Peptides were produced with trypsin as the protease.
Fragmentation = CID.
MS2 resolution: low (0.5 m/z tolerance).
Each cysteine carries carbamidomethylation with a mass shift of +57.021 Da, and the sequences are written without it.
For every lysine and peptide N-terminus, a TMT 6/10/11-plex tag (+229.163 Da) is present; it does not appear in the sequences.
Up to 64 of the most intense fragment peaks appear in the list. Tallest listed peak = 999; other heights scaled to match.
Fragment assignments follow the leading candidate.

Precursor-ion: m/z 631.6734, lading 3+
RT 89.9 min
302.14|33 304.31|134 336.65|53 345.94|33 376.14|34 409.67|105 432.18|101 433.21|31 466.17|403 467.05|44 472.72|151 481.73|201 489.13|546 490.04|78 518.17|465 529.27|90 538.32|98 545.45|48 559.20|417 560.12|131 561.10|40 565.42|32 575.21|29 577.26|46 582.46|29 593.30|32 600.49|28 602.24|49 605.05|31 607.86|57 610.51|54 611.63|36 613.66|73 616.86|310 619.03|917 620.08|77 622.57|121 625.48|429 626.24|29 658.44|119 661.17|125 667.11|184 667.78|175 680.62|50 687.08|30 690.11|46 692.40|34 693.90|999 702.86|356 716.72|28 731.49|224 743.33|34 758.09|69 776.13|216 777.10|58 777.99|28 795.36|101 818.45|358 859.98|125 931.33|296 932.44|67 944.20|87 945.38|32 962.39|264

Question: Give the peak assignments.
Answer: y(3) +QER (432.18), y(4) +G (489.13), y(6) +TA (661.17), y(7) +D (776.13), y(8) +W (962.39), y(8)++ (481.73), y(9)++ +I (538.32), y(10)++ +Q (602.24), b(3) +FVT (577.26), b(5) +LQ (818.45), b(5)++ (409.67), b(6) +I (931.33), b(7)++ +W (559.20), b(8)++ +D (616.86), b(9)++ +T (667.11), b(10)++ +A (702.86), b(11)++ +G (731.49), b(12)++ +Q (795.36), b(13)++ +E (859.98), y(8)-H2O++ (472.72), y(9)-H2O++ (529.27), b(10)-H2O++ (693.90), b(9)-H2O++ or y(11)++ (658.44), p-H2O+++ (625.48), y(3) isotope (433.21), y(4) isotope (490.04), y(7) isotope (777.10), b(6) isotope (932.44)

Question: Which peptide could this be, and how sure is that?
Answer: FVTLQIWDTAGQER
Match confidence: 99%

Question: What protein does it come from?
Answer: Ras-related protein Rab-9B (Rab9b, Q8BHH2), residues 55 to 68.

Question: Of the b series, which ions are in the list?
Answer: b3, b5, b6, b7, b8, b9, b10, b11, b12 and b13.